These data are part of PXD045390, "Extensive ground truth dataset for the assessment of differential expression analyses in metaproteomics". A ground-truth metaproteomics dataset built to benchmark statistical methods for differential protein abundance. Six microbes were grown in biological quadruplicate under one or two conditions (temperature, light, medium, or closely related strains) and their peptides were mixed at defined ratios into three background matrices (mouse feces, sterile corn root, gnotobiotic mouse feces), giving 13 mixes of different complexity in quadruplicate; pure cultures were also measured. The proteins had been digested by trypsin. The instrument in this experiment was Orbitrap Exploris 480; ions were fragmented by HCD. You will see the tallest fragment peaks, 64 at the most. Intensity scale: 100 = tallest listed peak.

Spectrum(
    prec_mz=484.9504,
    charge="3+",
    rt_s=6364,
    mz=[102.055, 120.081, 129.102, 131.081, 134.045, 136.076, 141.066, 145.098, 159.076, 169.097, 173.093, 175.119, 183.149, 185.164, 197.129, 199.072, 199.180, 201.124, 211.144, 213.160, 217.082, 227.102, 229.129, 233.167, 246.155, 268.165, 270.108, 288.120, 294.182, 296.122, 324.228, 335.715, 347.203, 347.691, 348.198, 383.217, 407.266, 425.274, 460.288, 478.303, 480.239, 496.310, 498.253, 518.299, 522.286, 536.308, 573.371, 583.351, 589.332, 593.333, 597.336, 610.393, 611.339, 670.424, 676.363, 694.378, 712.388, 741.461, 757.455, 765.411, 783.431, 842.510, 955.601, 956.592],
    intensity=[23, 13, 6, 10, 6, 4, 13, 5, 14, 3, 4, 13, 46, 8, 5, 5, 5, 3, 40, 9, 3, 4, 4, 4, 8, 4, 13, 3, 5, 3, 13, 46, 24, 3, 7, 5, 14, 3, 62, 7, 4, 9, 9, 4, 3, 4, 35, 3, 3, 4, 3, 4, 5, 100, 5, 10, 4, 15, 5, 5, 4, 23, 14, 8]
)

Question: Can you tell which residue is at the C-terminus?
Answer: Arginine, written R.

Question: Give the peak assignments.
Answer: 175.119 y1+ +R, 246.155 y2+ +A, 347.203 y3+ +T, 460.288 y4+ +L, 573.371 y5+ +L, 670.424 y6+ +P, 335.715 y6++, 741.461 y7+ +A, 842.510 y8+ +T, 955.601 y9+ +L, 478.303 y9++, 159.076 b2+ +AS, 288.120 b3+ +E, 498.253 b5+ +PL, 611.339 b6+ +L, 712.388 b7+ +T, 783.431 b8+ +A, 229.129 y2-NH3+, 141.066 b2-H2O+, 270.108 b3-H2O+, 480.239 b5-H2O+, 593.333 b6-H2O+, 694.378 b7-H2O+, 765.411 b8-H2O+, 131.081 a2+, 145.098 internal TA-CO, 169.097 internal AP, 173.093 internal TA, 183.149 internal PL-CO, 199.072 internal SE-H2O, 211.144 internal PL, 217.082 internal SE, 227.102 internal EP, 324.228 internal PLL, 425.274 internal PLLT, 496.310 internal PLLTA, 102.055 immonium E

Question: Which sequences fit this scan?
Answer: ASEPLLTAPLLTAR
Confidence: 0.99

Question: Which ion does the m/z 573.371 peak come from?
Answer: Ion y5+ is the peak at m/z 573.371: the last 5 residues (LLTAR), charge 1+.

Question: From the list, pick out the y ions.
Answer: y1, y2, y3, y4, y5, y6, y7, y8 and y9.

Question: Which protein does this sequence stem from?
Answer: ATP-binding component of ABC transporter (RL0491, Q1MM18, Rhizobium johnstonii), residues 2 to 15.